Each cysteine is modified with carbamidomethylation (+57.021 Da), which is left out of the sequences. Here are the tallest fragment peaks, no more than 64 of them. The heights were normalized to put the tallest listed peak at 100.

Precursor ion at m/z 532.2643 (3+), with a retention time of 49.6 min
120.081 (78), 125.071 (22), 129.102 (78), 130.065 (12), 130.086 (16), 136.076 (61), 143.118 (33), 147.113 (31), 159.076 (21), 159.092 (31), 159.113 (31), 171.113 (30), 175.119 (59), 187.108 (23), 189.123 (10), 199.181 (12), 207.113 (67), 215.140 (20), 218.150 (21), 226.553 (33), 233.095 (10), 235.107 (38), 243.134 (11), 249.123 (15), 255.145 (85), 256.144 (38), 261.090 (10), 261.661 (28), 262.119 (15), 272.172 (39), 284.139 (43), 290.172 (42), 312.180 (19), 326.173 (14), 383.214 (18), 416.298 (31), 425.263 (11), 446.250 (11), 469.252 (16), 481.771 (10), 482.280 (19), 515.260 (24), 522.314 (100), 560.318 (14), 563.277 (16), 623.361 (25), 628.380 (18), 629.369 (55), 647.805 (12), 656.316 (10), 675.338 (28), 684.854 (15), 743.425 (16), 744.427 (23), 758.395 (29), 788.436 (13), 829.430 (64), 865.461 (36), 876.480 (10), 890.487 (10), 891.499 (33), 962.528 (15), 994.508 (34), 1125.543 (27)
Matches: {"VSPWMEGGQTPLHR": "99%"}
Modifications: none
Formula: C70H107N21O20S
Calculated mass: 1593.7722 Da
Mass error: -0.7 ppm
Bond coverage: 10 of 13
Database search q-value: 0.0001
Taxon: Fervidobacterium pennivorans
Residues whose order the peaks leave open: V1-S2, G7-Q9
Explained peaks: 522.314 y_4+, 175.119 y_1+, 865.461 y_8+, 994.508 y_9+, 159.113 a_2+, 159.092 immonium W, 261.661 y_4++, 1125.543 y_10+, 623.361 y_5+, 187.108 b_2+, 312.180 y_2+, 563.277 y_10++, 647.805 y_11-NH3++, 425.263 y_3+, 656.316 y_11++

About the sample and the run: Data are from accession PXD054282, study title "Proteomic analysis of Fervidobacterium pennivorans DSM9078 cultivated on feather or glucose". The biological source of the sample is Fervidobacterium pennivorans DSM 9078. The protease here was trypsin. The experiment used Orbitrap Exploris 480 as its mass spectrometer.